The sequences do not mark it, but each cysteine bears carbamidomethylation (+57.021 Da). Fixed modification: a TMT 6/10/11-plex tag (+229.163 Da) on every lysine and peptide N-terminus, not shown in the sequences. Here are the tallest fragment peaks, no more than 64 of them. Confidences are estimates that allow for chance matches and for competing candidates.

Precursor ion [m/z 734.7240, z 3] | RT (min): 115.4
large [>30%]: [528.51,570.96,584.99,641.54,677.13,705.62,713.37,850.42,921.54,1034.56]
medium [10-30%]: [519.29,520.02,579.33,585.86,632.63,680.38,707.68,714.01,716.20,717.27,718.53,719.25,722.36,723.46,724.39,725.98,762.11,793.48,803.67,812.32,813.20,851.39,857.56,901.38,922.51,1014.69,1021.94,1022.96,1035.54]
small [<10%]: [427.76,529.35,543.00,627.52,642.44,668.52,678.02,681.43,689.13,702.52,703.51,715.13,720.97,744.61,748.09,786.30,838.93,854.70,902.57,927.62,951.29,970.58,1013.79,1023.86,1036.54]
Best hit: GVMISHSNIIAGITGM[Oxidation]AER (prob. 99%)
Modifications: oxidation on M16 | Chemical formula: C90[13C]4H161N26[15N]O29S2 | Monoisotopic mass: 2201.1499 Da | Intensity explained: 52% | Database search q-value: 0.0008 | From protein: Fatty acid CoA ligase Acsl3 (ACSL3, O95573) | Taxon: Homo sapiens | Precursor neutral mass: 2201.150 Da | Stretches of unproven order: G1-H6, S7-N8, G15-E18
Assignments: 427.76 [b6 2+] | 528.51 [b8 2+] | 579.33 [y5] | 584.99 [b9 2+] | 641.54 [b10 2+] | 677.13 [b11 2+] | 680.38 [y6] | 681.43 [y6 isotope] | 705.62 [b12 2+] | 762.11 [b13 2+] | 793.48 [y7] | 803.67 [b14-H2O 2+] | 850.42 [y8] | 851.39 [y8 isotope] | 854.70 [b6] | 921.54 [y9] | 922.51 [y9 isotope] | 1014.69 [b18 2+] | 1034.56 [y10] | 1035.54 [y10 isotope]

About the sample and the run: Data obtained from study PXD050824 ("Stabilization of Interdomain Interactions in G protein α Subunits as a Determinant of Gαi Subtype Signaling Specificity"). The sample analysed here came from Homo sapiens. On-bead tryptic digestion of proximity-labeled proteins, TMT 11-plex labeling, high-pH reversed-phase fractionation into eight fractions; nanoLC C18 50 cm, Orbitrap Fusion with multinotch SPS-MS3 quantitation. Enzyme: trypsin. The instrument in this experiment was Orbitrap Fusion; ions were fragmented by CID. Fragment m/z values are accurate only to about 0.5.